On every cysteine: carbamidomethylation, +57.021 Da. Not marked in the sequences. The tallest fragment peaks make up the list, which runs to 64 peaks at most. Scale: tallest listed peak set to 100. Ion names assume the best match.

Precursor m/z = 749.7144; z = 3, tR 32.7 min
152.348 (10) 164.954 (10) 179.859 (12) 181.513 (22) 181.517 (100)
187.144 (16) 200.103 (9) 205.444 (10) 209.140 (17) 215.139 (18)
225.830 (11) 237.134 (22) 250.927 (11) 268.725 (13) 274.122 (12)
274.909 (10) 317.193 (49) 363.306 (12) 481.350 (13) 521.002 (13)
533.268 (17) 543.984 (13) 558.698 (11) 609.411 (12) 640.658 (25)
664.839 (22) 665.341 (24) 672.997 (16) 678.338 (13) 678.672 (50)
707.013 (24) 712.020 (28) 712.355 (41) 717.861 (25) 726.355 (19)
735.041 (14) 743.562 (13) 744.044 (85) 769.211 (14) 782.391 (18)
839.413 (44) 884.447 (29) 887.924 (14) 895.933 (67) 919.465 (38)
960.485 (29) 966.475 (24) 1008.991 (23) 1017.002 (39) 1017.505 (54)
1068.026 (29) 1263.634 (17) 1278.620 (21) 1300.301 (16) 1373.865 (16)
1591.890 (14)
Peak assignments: y3 at 317.193, y5 at 533.268, y8 at 919.465, y11 at 1278.620, y12++ at 717.861, y15++ at 895.933, y17++ at 1017.002, y17+++ at 678.338, y18+++ at 712.020, b2 at 215.139, b11++ at 664.839, a2 at 187.144, parent-NH3+++ at 744.044, b11++ isotope at 665.341, y18+++ isotope at 712.355, y17++ isotope at 1017.505
Assignment: LTNKNNQRPFDLCITDAAR (prob. 0.90)
Mods: only the fixed ones
Precursor mass error: -0.5 ppm
Matched intensity: 41%
Bond coverage: 8 of 18
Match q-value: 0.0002
Observed mass: 2246.121 Da

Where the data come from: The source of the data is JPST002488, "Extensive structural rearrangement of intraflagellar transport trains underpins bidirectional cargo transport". Taxonomy: Chlamydomonas reinhardtii. The study determines the structure of retrograde intraflagellar transport trains in Chlamydomonas cilia using cryo-electron tomography and in situ cross-linking mass spectrometry. Cilia from a temperature-sensitive dynein-2 mutant, shifted to the restrictive temperature to enrich retrograde trains, were cross-linked with DSSO during deciliation. Size-exclusion fractions of the digest were analysed by LC-MS in two independent preparations. The sample: strain: CC-4422 (dhc1b-3, mt+); genotype: dhc1b-3 temperature-sensitive dynein-2 heavy chain mutant; material: cilia; treatment: 34 °C for 10 hours, in situ DSSO cross-linking; medium: Tris-acetate-phosphate (TAP); extract: DSSO cross-linked peptides, size exclusion chromatography fraction; fraction: SEC C4. Proteins were digested with trypsin. Spectra were acquired on Orbitrap Eclipse.